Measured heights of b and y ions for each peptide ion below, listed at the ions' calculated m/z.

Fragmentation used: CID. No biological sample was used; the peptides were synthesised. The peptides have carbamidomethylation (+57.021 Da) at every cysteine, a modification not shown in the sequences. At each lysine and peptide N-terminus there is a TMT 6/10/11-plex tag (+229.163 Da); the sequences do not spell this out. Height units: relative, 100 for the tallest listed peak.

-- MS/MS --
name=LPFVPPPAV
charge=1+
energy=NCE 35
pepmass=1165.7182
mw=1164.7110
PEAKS
m_z:343.254 ab:5 id:b1,
m_z:383.229 ab:3 id:y4,
m_z:440.307 ab:1 id:b2,
m_z:480.282 ab:24 id:y5,
m_z:587.375 ab:17 id:b3,
m_z:686.444 ab:100 id:b4,
m_z:783.497 ab:3 id:b5,
m_z:823.471 ab:7 id:y8,
m_z:1048.639 ab:3 id:b8

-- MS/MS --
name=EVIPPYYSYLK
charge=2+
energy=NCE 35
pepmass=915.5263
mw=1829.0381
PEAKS
m_z:359.213 ab:19 id:b1,
m_z:376.276 ab:5 id:y1,
m_z:458.281 ab:35 id:b2,
m_z:489.360 ab:3 id:y2,
m_z:571.365 ab:50 id:b3,
m_z:630.347 ab:16 id:y8(2+),
m_z:652.423 ab:3 id:y3,
m_z:668.418 ab:2 id:b4,
m_z:739.455 ab:5 id:y4,
m_z:902.518 ab:4 id:y5,
m_z:1065.582 ab:3 id:y6,
m_z:1091.597 ab:2 id:b7,
m_z:1162.635 ab:8 id:y7,
m_z:1178.630 ab:1 id:b8,
m_z:1259.687 ab:100 id:y8,
m_z:1341.693 ab:1 id:b9,
m_z:1372.771 ab:8 id:y9,
m_z:1454.777 ab:3 id:b10,
m_z:1471.840 ab:4 id:y10

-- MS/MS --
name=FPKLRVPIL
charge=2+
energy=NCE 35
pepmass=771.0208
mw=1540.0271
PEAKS
m_z:342.239 ab:3 id:y3,
m_z:377.239 ab:33 id:b1,
m_z:441.307 ab:2 id:y4,
m_z:472.820 ab:2 id:b4(2+),
m_z:550.871 ab:29 id:b5(2+),
m_z:582.905 ab:54 id:y8(2+),
m_z:597.408 ab:6 id:y5,
m_z:600.405 ab:11 id:b6(2+),
m_z:648.931 ab:7 id:b7(2+),
m_z:705.474 ab:36 id:b8(2+),
m_z:710.492 ab:5 id:y6,
m_z:831.549 ab:4 id:b3,
m_z:944.633 ab:4 id:b4,
m_z:1067.750 ab:3 id:y7,
m_z:1100.734 ab:2 id:b5,
m_z:1164.803 ab:100 id:y8,
m_z:1199.803 ab:3 id:b6

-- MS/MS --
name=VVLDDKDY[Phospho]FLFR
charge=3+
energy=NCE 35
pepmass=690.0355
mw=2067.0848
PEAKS
m_z:322.187 ab:6 id:y2,
m_z:329.239 ab:10 id:b1,
m_z:428.307 ab:8 id:b2,
m_z:435.271 ab:2 id:y3,
m_z:541.391 ab:8 id:b3,
m_z:564.855 ab:8 id:b6(2+),
m_z:582.340 ab:5 id:y4,
m_z:622.369 ab:70 id:b7(2+),
m_z:649.331 ab:100 id:y7(2+),
m_z:656.418 ab:55 id:b4,
m_z:706.844 ab:40 id:y8(2+),
m_z:743.883 ab:12 id:b8(2+),
m_z:764.358 ab:8 id:y9(2+),
m_z:771.445 ab:41 id:b5,
m_z:817.418 ab:23 id:b9(2+),
m_z:820.900 ab:7 id:y10(2+),
m_z:825.370 ab:33 id:y5,
m_z:870.434 ab:20 id:y11(2+),
m_z:873.960 ab:34 id:b10(2+),
m_z:940.396 ab:4 id:y6,
m_z:947.494 ab:30 id:b11(2+)

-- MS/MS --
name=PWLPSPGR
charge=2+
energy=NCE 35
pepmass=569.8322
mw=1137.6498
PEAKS
m_z:175.119 ab:5 id:y1,
m_z:329.193 ab:8 id:y3,
m_z:416.225 ab:3 id:y4,
m_z:513.278 ab:97 id:y5,
m_z:626.386 ab:100 id:b3,
m_z:723.439 ab:3 id:b4,
m_z:810.471 ab:45 id:b5,
m_z:812.441 ab:14 id:y7,
m_z:964.545 ab:17 id:b7

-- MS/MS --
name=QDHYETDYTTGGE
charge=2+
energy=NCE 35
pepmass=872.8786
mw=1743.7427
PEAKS
m_z:358.229 ab:3 id:b1,
m_z:363.151 ab:14 id:y4,
m_z:464.199 ab:17 id:y5,
m_z:473.256 ab:18 id:b2,
m_z:502.238 ab:8 id:b6(2+),
m_z:559.751 ab:100 id:b7(2+),
m_z:610.315 ab:26 id:b3,
m_z:627.262 ab:49 id:y6,
m_z:641.283 ab:66 id:b8(2+),
m_z:691.807 ab:39 id:b9(2+),
m_z:742.289 ab:22 id:y7,
m_z:770.841 ab:32 id:b11(2+),
m_z:773.378 ab:29 id:b4,
m_z:799.352 ab:52 id:b12(2+),
m_z:843.337 ab:12 id:y8,
m_z:902.421 ab:40 id:b5,
m_z:972.379 ab:5 id:y9,
m_z:1003.468 ab:16 id:b6,
m_z:1118.495 ab:62 id:b7,
m_z:1135.443 ab:8 id:y10,
m_z:1272.501 ab:5 id:y11,
m_z:1281.558 ab:62 id:b8,
m_z:1382.606 ab:21 id:b9